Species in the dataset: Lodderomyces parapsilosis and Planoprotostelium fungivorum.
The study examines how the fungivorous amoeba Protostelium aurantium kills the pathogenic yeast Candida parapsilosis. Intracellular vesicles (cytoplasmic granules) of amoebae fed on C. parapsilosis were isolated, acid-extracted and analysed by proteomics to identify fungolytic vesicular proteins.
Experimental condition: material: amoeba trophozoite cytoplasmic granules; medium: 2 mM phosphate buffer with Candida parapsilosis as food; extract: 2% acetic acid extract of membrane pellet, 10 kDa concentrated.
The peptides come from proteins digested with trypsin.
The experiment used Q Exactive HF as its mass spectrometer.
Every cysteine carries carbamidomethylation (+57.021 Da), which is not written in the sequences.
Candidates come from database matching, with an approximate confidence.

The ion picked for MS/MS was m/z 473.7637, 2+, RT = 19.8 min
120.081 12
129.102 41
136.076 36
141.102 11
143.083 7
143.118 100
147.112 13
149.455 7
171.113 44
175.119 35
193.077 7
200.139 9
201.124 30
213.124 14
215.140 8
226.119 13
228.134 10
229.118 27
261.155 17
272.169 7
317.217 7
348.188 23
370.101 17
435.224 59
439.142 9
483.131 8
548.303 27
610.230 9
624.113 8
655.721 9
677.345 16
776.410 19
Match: AVVEISSNK
P(correct): 98%
Also possible: n/a
Mods: none
Error: -0.3 ppm
Explained intensity: 63%
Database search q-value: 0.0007
Neutral mass: 945.513 Da
Stretches of unproven order: A1-V2
Peak assignments:
120.081 12 none
129.102 41 y1-18
136.076 36 none
141.102 11 none
143.083 7 none
143.118 100 a2
147.112 13 y1
149.455 7 none
171.113 44 b2
175.119 35 none
193.077 7 none
200.139 9 none
201.124 30 int IS
213.124 14 none
215.140 8 none
226.119 13 none
228.134 10 none
229.118 27 int VE
261.155 17 y2
272.169 7 none
317.217 7 none
348.188 23 y3
370.101 17 none
435.224 59 y4
439.142 9 none
483.131 8 none
548.303 27 y5
610.230 9 none
624.113 8 none
655.721 9 none
677.345 16 y6
776.410 19 y7